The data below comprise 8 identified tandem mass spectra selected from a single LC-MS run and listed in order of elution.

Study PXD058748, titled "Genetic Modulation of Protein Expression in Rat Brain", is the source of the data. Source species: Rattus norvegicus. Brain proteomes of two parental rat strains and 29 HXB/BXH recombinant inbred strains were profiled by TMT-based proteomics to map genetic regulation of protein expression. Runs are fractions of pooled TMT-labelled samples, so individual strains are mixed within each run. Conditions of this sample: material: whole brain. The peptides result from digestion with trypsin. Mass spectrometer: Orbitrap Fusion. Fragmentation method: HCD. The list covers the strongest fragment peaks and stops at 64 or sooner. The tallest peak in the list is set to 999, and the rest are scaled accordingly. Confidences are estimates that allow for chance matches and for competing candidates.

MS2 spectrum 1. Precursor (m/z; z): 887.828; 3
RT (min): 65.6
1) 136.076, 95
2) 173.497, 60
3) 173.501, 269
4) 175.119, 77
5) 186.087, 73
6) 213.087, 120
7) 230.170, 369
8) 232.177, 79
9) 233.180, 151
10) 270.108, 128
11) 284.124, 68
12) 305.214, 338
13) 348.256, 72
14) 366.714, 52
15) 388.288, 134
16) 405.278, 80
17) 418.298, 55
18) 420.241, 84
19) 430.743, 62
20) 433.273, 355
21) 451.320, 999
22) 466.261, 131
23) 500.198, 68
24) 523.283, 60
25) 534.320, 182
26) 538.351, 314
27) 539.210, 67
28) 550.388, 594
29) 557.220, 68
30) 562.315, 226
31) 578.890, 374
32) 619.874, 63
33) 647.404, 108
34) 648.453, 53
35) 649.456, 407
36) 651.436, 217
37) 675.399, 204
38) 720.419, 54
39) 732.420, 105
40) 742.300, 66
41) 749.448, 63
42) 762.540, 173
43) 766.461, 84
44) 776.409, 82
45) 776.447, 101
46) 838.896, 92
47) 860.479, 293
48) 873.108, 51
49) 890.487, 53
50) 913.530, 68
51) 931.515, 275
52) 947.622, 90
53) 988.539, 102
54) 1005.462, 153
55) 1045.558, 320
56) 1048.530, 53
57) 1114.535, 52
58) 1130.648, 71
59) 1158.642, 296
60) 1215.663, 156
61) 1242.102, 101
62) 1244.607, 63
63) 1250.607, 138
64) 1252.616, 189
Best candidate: (+304.21)-QELGQAGGLGPDATDGQLVVK(+304.21) (confident, 99%)
Backbone bonds with an ion: 15 of 20
Measured neutral mass: 2660.462 Da
Fragment assignments: y1 at 451.320, y2 at 550.388, y3 at 649.456, y4 at 762.540, y6 at 947.622, b1 at 433.273, b2 at 562.315, b3 at 675.399, b4 at 732.420, b5 at 860.479, b6 at 931.515, b7 at 988.539, b8 at 1045.558, b9 at 1158.642, b10 at 1215.663, a1 at 405.278, a2 at 534.320, a3 at 647.404, a9 at 1130.648, GQ internal at 186.087, PD internal at 213.087, GPD internal at 270.108, PDA internal at 284.124, PDATD internal at 500.198, PDATDG internal at 557.220, tag ion at 305.214

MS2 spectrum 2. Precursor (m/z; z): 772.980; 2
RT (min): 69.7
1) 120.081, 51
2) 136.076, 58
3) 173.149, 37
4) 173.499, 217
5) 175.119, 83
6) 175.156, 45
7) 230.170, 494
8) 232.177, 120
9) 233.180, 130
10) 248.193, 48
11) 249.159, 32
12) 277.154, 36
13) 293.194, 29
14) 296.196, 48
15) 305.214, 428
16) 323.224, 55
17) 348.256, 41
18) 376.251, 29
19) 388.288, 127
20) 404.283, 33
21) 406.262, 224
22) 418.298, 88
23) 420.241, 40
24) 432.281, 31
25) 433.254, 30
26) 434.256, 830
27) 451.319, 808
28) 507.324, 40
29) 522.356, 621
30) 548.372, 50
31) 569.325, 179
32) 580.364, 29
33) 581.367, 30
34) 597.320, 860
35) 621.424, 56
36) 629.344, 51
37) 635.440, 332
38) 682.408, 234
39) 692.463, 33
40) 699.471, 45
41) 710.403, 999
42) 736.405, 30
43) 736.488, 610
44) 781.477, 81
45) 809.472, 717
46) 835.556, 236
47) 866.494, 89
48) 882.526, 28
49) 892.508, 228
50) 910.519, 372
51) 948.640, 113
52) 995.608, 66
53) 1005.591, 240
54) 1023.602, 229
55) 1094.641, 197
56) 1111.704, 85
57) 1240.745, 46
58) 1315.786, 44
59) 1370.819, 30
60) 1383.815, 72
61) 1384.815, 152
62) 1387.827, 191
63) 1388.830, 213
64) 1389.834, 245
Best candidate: (+304.21)-EYLVTLAK(+304.21) (confident, 99%)
Backbone bonds with an ion: 7 of 7
Measured neutral mass: 1543.945 Da
Fragment assignments: y1 at 451.319, y2 at 522.356, y3 at 635.440, y4 at 736.488, y5 at 835.556, y6 at 948.640, y7 at 1111.704, b1 at 434.256, b2 at 597.320, b3 at 710.403, b4 at 809.472, b5 at 910.519, b6 at 1023.602, b7 at 1094.641, b5-H2O at 892.508, b6-H2O at 1005.591, a1 at 406.262, a2 at 569.325, a3 at 682.408, a4 at 781.477, a5 at 882.526, a6 at 995.608, YL-CO internal at 249.159, YL internal at 277.154, imm. Y at 136.076, tag ion at 305.214

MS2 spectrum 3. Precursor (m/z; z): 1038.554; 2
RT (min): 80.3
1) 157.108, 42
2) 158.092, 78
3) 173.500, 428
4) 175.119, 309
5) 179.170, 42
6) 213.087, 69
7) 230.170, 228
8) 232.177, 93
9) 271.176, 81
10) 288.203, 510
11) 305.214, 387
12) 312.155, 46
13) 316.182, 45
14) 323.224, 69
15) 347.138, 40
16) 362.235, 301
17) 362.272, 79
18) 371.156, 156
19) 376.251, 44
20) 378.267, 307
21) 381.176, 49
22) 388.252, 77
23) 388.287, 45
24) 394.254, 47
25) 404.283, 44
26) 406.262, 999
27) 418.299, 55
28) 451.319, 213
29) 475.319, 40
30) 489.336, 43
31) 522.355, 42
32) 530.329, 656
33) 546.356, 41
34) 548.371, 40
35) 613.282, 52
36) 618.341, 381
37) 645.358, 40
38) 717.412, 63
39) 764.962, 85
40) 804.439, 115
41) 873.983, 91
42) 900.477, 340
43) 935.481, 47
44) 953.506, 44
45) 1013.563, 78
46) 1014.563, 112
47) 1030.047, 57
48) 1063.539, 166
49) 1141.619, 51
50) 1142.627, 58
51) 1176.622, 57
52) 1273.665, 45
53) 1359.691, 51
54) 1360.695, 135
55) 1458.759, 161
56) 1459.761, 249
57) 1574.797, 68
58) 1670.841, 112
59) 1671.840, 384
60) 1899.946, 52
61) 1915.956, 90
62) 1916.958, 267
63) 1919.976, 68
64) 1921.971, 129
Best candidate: (+304.21)-TPDVSMQLPSADLELR (confident, 99%)
Backbone bonds with an ion: 13 of 15
Measured neutral mass: 2075.093 Da
Fragment assignments: y1 at 175.119, y2 at 288.203, y4 at 530.329, y5 at 645.358, y8 at 900.477, y9 at 1013.563, y10 at 1141.619, y12 at 1359.691, y13 at 1458.759, y15 at 1670.841, b1 at 406.262, b3 at 618.341, b4 at 717.412, b5 at 804.439, b6 at 935.481, b7 at 1063.539, b8 at 1176.622, b9 at 1273.665, b10 at 1360.695, y1-H2O at 157.108, y1-NH3 at 158.092, y2-NH3 at 271.176, a1 at 378.267, a2 at 475.319, PD internal at 213.087, PDV internal at 312.155, SMQ internal at 347.138, PSAD internal at 371.156, PSADLE internal at 613.282, tag ion at 305.214, y10 13C at 1142.627, y13 13C at 1459.761

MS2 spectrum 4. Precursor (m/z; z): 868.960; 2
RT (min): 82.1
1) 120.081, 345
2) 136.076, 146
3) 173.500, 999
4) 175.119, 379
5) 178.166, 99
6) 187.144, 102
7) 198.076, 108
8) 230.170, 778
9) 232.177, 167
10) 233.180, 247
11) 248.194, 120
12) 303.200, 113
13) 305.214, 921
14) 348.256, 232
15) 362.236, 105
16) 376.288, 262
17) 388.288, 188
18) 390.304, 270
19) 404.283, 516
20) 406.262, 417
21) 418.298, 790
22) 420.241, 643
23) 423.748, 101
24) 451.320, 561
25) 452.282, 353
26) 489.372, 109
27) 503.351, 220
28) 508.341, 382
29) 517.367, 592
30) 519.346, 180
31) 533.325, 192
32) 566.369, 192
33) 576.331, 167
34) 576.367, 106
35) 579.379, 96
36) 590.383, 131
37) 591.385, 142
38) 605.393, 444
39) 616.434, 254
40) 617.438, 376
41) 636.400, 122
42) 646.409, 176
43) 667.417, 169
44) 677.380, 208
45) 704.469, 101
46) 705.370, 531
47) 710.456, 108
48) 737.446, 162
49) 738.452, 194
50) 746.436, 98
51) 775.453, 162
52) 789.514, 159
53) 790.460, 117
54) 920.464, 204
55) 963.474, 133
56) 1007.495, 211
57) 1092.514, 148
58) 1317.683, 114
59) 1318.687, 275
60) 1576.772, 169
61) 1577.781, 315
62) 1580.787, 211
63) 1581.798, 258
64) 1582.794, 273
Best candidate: (+304.21)-DLIEAADTIGQMR (probable, 90%)
Backbone bonds with an ion: 6 of 12
Measured neutral mass: 1735.905 Da
Fragment assignments: y1 at 175.119, y6 at 705.370, y12 at 1317.683, b1 at 420.241, b2 at 533.325, b3 at 646.409, b4 at 775.453, tag ion at 305.214

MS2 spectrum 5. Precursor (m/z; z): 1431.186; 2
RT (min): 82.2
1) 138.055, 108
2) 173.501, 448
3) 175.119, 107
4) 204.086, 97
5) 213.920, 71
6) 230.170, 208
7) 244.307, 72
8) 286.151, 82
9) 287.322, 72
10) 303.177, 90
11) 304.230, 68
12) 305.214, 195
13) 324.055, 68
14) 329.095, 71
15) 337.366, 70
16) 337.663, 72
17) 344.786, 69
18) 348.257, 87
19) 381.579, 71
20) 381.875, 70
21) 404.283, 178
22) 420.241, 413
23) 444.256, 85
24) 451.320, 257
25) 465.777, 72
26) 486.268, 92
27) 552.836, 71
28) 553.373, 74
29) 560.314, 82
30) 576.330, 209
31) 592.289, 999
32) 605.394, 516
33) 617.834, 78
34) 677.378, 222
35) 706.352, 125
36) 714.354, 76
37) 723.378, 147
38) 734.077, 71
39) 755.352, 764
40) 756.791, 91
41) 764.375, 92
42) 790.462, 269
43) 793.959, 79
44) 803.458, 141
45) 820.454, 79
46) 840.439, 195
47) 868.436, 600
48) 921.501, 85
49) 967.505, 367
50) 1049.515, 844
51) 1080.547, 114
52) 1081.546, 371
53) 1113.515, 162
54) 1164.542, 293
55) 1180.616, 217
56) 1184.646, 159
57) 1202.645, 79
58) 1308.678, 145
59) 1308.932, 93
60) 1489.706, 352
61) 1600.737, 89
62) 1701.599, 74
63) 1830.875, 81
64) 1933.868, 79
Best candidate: (+304.21)-DGDYIVNVQPIDDGWM(+15.99)YGTVQR (confident, 98%)
Backbone bonds with an ion: 13 of 21
Measured neutral mass: 2860.357 Da
Fragment assignments: y1 at 175.119, y2 at 303.177, y5 at 560.314, y6 at 723.378, y9 at 1113.515, b1 at 420.241, b3 at 592.289, b4 at 755.352, b5 at 868.436, b6 at 967.505, b7 at 1081.546, b8 at 1180.616, b9 at 1308.678, y2-NH3 at 286.151, y4-NH3 at 486.268, y6-NH3 at 706.352, y9-CH4SO at 1049.515, y10-CH4SO at 1164.542, y13-CH4SO at 1489.706, y16-CH4SO at 1830.875, a5 at 840.439, tag ion at 305.214

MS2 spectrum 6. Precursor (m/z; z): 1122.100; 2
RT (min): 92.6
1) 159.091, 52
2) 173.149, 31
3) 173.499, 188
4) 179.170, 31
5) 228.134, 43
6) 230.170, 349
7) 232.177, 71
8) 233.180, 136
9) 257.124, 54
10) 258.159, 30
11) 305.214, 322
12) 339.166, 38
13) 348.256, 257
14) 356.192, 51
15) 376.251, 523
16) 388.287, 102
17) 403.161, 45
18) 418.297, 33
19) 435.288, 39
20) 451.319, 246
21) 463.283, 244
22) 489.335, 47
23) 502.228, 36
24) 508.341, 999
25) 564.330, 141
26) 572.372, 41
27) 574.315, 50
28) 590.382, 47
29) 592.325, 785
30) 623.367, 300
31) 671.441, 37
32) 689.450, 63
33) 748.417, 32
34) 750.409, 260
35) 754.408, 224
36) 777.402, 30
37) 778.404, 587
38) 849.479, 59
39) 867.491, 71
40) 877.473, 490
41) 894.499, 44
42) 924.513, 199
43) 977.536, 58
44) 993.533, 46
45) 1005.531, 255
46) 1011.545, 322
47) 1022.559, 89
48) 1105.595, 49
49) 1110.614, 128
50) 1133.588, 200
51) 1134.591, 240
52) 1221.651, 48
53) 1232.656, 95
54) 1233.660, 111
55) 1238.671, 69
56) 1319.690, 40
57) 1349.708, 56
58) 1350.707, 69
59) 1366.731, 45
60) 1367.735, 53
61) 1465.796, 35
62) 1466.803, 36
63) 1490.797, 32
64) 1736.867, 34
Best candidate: (+304.21)-ASEWVQQVSGLMDGK(+304.21) (confident, 99%)
Backbone bonds with an ion: 14 of 14
Measured neutral mass: 2242.185 Da
Fragment assignments: y1 at 451.319, y2 at 508.341, y3 at 623.367, y4 at 754.408, y5 at 867.491, y6 at 924.513, y7 at 1011.545, y8 at 1110.614, y9 at 1238.671, y10 at 1366.731, y11 at 1465.796, b1 at 376.251, b2 at 463.283, b3 at 592.325, b4 at 778.404, b5 at 877.473, b6 at 1005.531, b7 at 1133.588, b8 at 1232.656, b9 at 1319.690, y5-H2O at 849.479, y7-H2O at 993.533, y9-NH3 at 1221.651, y10-NH3 at 1349.708, b3-H2O at 574.315, a1 at 348.256, a2 at 435.288, a3 at 564.330, a4 at 750.409, a6 at 977.536, a7 at 1105.595, VQ internal at 228.134, QQ internal at 257.124, VQQ internal at 356.192, SEW internal at 403.161, SEWV internal at 502.228, imm. W at 159.091, tag ion at 305.214, b7 13C at 1134.591, b8 13C at 1233.660, y10-NH3 13C at 1350.707, y10 13C at 1367.735, y11 13C at 1466.803

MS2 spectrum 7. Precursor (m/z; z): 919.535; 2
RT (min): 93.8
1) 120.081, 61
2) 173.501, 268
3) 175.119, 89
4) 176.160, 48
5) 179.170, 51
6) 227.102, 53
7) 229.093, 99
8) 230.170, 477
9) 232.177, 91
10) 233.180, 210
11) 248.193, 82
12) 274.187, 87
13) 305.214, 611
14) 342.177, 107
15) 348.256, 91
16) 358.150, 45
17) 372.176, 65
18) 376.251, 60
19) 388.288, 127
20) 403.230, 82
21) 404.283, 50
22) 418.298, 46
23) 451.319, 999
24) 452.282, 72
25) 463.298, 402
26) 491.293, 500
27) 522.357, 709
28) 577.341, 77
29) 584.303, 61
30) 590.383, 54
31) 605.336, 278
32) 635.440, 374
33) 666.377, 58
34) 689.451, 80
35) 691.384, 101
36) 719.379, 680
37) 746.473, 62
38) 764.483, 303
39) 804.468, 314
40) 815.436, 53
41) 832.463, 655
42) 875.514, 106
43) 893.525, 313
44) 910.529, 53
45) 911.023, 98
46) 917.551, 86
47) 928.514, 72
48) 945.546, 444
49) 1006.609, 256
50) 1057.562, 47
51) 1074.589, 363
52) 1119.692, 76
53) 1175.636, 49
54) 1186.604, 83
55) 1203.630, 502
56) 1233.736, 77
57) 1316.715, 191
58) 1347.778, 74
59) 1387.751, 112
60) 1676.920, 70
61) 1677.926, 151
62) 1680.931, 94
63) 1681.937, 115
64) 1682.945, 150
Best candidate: (+304.21)-WNNLLEEIAK(+304.21) (confident, 99%)
Backbone bonds with an ion: 9 of 9
Measured neutral mass: 1837.055 Da
Fragment assignments: y1 at 451.319, y2 at 522.357, y3 at 635.440, y4 at 764.483, y5 at 893.525, y6 at 1006.609, y7 at 1119.692, y8 at 1233.736, y9 at 1347.778, b1 at 491.293, b2 at 605.336, b3 at 719.379, b4 at 832.463, b5 at 945.546, b6 at 1074.589, b7 at 1203.630, b8 at 1316.715, b9 at 1387.751, y4-H2O at 746.473, y5-H2O at 875.514, b4-NH3 at 815.436, b5-NH3 at 928.514, b6-NH3 at 1057.562, b7-NH3 at 1186.604, a1 at 463.298, a2 at 577.341, a3 at 691.384, a4 at 804.468, a5 at 917.551, a7 at 1175.636, precursor-H2O^2 at 910.529, precursor-NH3^2 at 911.023, NN internal at 229.093, NNL internal at 342.177, LEE internal at 372.176, tag ion at 305.214

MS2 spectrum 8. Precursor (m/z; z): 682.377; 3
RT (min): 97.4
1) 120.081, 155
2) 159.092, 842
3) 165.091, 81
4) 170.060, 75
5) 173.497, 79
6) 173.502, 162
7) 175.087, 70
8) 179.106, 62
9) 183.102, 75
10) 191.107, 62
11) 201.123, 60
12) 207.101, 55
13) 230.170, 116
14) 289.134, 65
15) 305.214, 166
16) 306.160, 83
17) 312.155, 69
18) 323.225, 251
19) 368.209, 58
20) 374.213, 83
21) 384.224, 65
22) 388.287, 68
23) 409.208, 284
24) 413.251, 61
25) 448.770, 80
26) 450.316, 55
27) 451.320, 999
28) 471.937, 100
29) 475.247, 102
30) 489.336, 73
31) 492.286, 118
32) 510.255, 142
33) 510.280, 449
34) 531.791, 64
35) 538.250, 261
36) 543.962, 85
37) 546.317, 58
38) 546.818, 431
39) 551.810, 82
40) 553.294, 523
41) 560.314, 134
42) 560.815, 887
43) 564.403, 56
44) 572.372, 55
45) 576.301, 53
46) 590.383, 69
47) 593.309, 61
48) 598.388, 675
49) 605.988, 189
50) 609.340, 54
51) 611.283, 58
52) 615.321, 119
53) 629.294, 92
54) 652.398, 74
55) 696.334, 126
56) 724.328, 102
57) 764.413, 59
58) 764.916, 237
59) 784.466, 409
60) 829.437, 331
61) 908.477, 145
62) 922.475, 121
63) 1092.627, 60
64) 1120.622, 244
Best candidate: (+304.21)-RRGC(+57.02)DLSFPSNK(+304.21) (probable, 90%)
Backbone bonds with an ion: 5 of 11
Measured neutral mass: 2044.109 Da
Fragment assignments: y1 at 451.320, y3 at 652.398, y5^2 at 448.770, y6^2 at 492.286, b5^2 at 475.247, b6^2 at 531.791, imm. F at 120.081, tag ion at 305.214